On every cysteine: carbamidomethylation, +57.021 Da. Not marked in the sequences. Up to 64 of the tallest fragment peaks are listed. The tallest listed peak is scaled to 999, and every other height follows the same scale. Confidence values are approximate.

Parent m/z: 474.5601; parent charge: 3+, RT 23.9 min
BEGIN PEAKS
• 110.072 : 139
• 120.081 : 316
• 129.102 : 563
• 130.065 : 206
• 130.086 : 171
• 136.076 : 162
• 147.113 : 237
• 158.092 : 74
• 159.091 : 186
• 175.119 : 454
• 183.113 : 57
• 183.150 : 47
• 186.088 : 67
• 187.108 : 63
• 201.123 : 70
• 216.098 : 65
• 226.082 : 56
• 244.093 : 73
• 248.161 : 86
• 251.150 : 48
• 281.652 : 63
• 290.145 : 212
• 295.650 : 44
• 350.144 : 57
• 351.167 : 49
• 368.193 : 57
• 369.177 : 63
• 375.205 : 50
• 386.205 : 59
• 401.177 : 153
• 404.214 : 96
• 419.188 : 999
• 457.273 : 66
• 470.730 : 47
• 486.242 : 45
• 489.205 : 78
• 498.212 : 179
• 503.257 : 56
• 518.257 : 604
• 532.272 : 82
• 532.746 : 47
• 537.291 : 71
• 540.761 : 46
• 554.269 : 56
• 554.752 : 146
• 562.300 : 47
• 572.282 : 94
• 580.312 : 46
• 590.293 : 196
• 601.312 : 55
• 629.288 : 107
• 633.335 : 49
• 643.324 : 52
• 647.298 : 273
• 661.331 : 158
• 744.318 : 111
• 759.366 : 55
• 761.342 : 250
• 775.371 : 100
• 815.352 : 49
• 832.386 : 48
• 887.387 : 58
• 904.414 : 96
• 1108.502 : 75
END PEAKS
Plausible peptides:
1) KSSTWANEVEDR, 99%
Mods: none | Chemical formula: C59H92N18O23 | Theoretical neutral mass: 1420.6583 Da | Precursor mass error: +0.1 ppm | Bond coverage: 8 of 11
Ion assignments: y1-NH3 (158.092); imm(W) (159.091); y1 (175.119); internal AN (186.088); internal NE-CO (216.098); internal NE-H2O (226.082); internal NE (244.093); y2 (290.145); b5²⁺ (295.650); b4-H2O (386.205); y3-H2O (401.177); b4 (404.214); y3 (419.188); y4 (518.257); a5 (562.300); b5-H2O (572.282); b5 (590.293); y5-H2O (629.288); a6 (633.335); b6-H2O (643.324); y5 (647.298); b6 (661.331); y6-NH3 (744.318); y6 (761.342); b7 (775.371); y7-NH3 (815.352); y7 (832.386); b8-NH3 (887.387); b8 (904.414)

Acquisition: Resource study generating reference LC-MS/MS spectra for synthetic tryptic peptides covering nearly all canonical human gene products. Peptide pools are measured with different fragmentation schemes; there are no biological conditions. Experimental condition: run type: standard. Spectra were acquired by HCD fragmentation. Material: synthetic peptides.